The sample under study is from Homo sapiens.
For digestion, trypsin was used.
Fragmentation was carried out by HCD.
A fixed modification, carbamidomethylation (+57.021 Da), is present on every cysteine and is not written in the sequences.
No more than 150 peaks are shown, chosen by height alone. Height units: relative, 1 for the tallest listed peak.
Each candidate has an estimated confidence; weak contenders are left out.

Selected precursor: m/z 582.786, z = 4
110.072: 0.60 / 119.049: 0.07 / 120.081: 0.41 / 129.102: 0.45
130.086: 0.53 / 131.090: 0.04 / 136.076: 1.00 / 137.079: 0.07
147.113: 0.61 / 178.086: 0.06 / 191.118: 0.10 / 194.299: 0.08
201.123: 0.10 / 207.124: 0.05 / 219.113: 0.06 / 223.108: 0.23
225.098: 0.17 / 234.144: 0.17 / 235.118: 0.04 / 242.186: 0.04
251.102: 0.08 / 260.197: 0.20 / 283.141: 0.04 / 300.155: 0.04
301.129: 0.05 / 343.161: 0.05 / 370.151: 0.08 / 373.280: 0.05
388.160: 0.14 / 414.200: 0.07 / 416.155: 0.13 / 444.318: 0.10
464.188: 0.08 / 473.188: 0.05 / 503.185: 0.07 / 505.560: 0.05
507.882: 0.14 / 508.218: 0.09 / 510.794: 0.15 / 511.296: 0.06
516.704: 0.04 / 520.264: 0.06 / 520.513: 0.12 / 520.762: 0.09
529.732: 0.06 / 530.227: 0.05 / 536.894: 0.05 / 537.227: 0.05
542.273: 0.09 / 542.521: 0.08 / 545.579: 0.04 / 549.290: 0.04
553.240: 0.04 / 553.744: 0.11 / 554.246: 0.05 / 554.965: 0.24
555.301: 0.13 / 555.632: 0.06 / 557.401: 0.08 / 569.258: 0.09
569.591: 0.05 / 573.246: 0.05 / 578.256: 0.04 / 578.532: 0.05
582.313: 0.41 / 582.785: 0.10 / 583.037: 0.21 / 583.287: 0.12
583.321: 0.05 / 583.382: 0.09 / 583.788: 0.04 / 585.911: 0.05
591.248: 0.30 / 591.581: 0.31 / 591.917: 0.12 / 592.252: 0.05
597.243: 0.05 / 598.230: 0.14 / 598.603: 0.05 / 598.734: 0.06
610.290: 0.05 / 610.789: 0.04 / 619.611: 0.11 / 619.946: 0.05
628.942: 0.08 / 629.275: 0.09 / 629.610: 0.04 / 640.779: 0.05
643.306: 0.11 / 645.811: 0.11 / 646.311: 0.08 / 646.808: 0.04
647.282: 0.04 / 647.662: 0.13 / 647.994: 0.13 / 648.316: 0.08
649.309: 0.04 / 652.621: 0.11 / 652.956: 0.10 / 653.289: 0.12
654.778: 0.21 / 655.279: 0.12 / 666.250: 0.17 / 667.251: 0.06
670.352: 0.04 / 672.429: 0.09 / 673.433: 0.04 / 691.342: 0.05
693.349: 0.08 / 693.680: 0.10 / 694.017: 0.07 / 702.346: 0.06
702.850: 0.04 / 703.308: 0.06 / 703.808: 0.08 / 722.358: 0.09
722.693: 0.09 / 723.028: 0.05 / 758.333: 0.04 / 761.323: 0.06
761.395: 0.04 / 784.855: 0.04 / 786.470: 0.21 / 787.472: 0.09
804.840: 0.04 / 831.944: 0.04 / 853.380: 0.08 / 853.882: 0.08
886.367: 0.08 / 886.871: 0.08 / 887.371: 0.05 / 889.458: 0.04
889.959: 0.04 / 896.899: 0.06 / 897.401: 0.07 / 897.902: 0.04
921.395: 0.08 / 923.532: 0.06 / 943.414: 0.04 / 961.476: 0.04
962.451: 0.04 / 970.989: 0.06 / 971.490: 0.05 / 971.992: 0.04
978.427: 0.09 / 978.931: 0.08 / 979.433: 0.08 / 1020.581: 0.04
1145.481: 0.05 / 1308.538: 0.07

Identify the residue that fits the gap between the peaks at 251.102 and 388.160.
Delta = 137.058; match: histidine (H) (residue mass 137.059).

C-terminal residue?
Lysine (K).

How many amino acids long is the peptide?
19 amino acid residues.

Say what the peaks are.
110.07 is H immonium, 129.10 is y1-H2O, 130.09 is y1-NH3, 131.09 is y1-NH3 iso1, 136.08 is Y immonium, 137.08 is Y immonium iso1, 147.11 is y1, 207.12 is PH-CO internal, 223.11 is a2, 225.10 is SH internal, 235.12 is PH internal, 242.19 is y2-H2O, 251.10 is b2, 260.20 is y2, 300.16 is DIA internal, 301.13 is HY internal, 343.16 is NDI internal, 370.15 is b3-H2O, 373.28 is y3, 388.16 is b3, 414.20 is NDIA internal, 416.16 is HYN(deam) internal, 444.32 is y4, 464.19 is PHND internal, 503.19 is SHYN(deam) internal, 510.79 is y9++, 511.30 is y9++ iso1, 520.26 is y17++++, 520.51 is y17++++ iso1, 520.76 is y17++++ iso2, 554.97 is y14+++, 555.30 is y14+++ iso1, 555.63 is y14+++ iso2, 557.40 is y5, 578.53 is precursor-NH3++++, 582.79 is precursor++++, 583.04 is precursor++++ iso1, 583.29 is precursor++++ iso2, 591.25 is b14+++, 591.58 is b14+++ iso1, 591.92 is b14+++ iso2, 592.25 is b14+++ iso3, 598.23 is b9++, 598.73 is b9++ iso1, 628.94 is b15+++, 629.28 is b15+++ iso1, 629.61 is b15+++ iso2, 647.66 is y16+++, 647.99 is y16+++ iso1, 652.62 is b16+++, 652.96 is b16+++ iso1, 653.29 is b16+++ iso2, 654.78 is b10++, 655.28 is b10++ iso1, 666.25 is b5, 667.25 is b5 iso1, 672.43 is y6, 673.43 is y6 iso1, 693.35 is y17+++, 693.68 is y17+++ iso1, 694.02 is y17+++ iso2, 703.31 is b11++, 703.81 is b11++ iso1, 722.36 is y18+++, 722.69 is y18+++ iso1, 723.03 is y18+++ iso2, 786.47 is y7, 787.47 is y7 iso1, 831.94 is y14++, 886.37 is b14++, 886.87 is b14++ iso1, 887.37 is b14++ iso2, 889.46 is y15++, 889.96 is y15++ iso1, 923.53 is y8, 970.99 is y16++, 971.49 is y16++ iso1, 971.99 is y16++ iso2, 978.43 is b16++, 978.93 is b16++ iso1, 979.43 is b16++ iso2, 1020.58 is y9, 1308.54 is b10

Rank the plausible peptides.
YSHYN(deam)ERDEIPHNDIALLK
Chance of being right: 0.99